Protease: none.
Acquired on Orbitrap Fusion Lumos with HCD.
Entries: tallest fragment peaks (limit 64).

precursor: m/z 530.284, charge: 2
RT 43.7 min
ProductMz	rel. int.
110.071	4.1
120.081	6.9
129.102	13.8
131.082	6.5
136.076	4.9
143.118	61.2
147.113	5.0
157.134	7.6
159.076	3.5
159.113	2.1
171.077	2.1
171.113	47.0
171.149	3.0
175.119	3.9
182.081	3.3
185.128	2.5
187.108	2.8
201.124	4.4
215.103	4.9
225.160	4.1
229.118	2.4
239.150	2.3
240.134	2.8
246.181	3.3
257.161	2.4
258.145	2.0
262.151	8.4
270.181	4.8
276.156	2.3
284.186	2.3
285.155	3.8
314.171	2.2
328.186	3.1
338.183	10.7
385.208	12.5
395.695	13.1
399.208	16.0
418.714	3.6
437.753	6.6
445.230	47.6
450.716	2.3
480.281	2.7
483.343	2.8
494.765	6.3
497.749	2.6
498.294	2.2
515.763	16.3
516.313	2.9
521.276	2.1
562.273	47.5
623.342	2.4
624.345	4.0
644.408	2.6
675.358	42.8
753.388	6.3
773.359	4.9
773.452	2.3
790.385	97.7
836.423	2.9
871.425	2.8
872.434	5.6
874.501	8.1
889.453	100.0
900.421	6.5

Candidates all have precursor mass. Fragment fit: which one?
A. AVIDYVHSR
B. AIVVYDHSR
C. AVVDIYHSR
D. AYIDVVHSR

C = AVVDIYHSR. Matched ions (b and y): 7 for A, 5 for B, 15 for C and 4 for D.

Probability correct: 0.99
Labelled peaks: 889.453 = y7; 790.385 = y6; 143.118 = a2; 445.230 = y7(2+); 562.273 = y4; 171.113 = b2; 675.358 = y5; 399.208 = y3; 395.695 = y6(2+); 385.208 = b4; 338.183 = y5(2+); 262.151 = y2; 494.765 = y8(2+); 872.434 = y7-NH3; 773.359 = y6-NH3; 215.103 = VD internal; 136.076 = Imm-Y; 270.181 = b3; 201.124 = DI-CO internal; 110.071 = Imm-H; 175.119 = y1; 328.186 = VDI internal; 187.108 = VD-CO internal; 480.281 = b5-H2O; 229.118 = DI internal; 314.171 = VVD internal; 498.294 = b5; 521.276 = parent-H2O(2+)